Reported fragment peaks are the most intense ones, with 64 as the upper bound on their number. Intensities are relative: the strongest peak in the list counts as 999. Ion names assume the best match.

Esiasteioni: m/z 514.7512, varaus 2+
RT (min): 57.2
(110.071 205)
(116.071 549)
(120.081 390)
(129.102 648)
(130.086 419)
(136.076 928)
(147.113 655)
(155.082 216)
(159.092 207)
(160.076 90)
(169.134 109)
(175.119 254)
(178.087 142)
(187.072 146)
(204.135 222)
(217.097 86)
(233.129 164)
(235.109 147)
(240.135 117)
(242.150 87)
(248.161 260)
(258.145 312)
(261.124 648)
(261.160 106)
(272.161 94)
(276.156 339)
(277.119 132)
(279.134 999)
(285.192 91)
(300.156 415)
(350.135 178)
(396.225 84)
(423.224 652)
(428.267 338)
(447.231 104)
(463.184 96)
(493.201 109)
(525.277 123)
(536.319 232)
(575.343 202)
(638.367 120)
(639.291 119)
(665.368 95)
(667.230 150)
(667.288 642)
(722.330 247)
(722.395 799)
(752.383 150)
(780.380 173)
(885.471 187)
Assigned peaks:
m/z 147.11: y1 +K
m/z 276.16: y2 +E
m/z 423.22: y3 +F
m/z 493.20: b4
m/z 129.10: y1-18
m/z 130.09: y1-17
m/z 258.15: y2-18
m/z 116.07: a1
m/z 279.13: a2
m/z 300.16: int GEI
m/z 350.14: int YGE
m/z 120.08: immonium F
m/z 136.08: immonium Y
Likeliest peptide: (ac)-TYGEIFEK, probability 0.99
Mods: acetylation on the N-terminus
Chemical formula: C48H69N9O16
Calculated monoisotopic mass: 1027.4862 Da
Intensity explained: 47%
Bond coverage: 4 of 7
Organism: Homo sapiens
Residues the ladder does not order: T1-E4

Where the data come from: Taxon: Homo sapiens. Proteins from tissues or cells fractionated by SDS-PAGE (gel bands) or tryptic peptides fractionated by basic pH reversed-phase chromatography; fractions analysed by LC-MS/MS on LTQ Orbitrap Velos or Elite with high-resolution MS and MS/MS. The sample: clinical group: histologically normal; time: adult; material: adrenal gland; extract: SDS-PAGE gel protein fractionation; method: gel fractionation, LTQ Orbitrap Elite; fraction: 22. Digestion: trypsin. The technique used to fragment the peptides was HCD.